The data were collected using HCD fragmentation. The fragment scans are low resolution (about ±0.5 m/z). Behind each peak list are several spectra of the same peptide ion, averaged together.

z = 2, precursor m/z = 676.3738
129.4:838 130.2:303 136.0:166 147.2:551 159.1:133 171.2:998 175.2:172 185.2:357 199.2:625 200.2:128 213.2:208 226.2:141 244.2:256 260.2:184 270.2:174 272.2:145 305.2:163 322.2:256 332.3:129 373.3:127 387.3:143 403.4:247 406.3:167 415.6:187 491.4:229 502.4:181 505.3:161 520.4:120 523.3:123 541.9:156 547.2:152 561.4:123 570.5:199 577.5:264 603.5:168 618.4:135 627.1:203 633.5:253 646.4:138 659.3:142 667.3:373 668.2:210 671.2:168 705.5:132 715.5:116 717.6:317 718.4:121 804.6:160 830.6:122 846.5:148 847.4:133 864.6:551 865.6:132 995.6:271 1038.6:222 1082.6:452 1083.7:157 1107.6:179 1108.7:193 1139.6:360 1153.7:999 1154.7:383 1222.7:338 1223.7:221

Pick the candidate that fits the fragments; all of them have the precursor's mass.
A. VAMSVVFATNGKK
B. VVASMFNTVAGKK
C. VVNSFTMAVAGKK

B, i.e. VVASMFNTVAGKK. How many b and y ions match? 8 for A, 15 for B and 11 for C.

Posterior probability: 0.99
Ion assignments: 147.2 [y(1)], 332.3 [y(3)], 403.4 [y(4)], 502.4 [y(5)], 603.5 [y(6)], 717.6 [y(7)], 864.6 [y(8)], 995.6 [y(9)], 1082.6 [y(10)], 541.9 [y(10)++], 1153.7 [y(11)], 577.5 [y(11)++], 627.1 [y(12)++], 199.2 [b(2)], 270.2 [b(3)], 171.2 [a(2)], 667.3 [parent-H2O++], 718.4 [y(7) iso1], 865.6 [y(8) iso1], 1083.7 [y(10) iso1], 1154.7 [y(11) iso1]